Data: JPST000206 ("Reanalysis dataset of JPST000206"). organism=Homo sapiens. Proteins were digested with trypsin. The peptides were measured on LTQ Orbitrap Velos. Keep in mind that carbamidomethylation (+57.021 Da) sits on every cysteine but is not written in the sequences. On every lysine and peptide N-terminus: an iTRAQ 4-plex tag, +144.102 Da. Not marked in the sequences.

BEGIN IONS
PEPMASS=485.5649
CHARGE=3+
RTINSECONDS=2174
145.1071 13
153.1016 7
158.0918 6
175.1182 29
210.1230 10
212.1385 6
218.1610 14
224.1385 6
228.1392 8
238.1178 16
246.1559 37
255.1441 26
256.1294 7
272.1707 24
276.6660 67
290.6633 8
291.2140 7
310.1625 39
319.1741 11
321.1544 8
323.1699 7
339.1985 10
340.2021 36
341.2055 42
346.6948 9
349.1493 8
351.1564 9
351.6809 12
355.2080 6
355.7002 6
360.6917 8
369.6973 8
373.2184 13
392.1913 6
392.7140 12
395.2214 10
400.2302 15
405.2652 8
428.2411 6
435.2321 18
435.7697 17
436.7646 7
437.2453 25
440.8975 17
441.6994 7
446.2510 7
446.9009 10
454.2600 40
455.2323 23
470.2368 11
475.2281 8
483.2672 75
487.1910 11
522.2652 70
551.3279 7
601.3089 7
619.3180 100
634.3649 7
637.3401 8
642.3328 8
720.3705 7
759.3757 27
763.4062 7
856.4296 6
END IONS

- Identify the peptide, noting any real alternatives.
  1) TPGT[+79.9663]PGTPSYPR (prob. 98%)

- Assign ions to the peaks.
  175.1182 (y1), 272.1707 (y2), 435.2321 (y3), 522.2652 (y4), 619.3180 (y5), 310.1625 (y5²⁺), 720.3705 (y6), 246.1559 (b1), 400.2302 (b3), 158.0918 (y1-NH3), 255.1441 (y2-NH3), 601.3089 (y5-H2O), 351.6809 (y6-H2O²⁺), 759.3757 (y7-H2O), 856.4296 (y8-H2O), 483.2672 (b4-H3PO4), 637.3401 (b6-H3PO4), 218.1610 (a1), 238.1178 (int(PGT-H2O)), 256.1294 (int(PGT)), 145.1071 (cleaved tag)

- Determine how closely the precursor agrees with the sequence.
  Theoretical m/z 485.5648; mass error +0.3 ppm.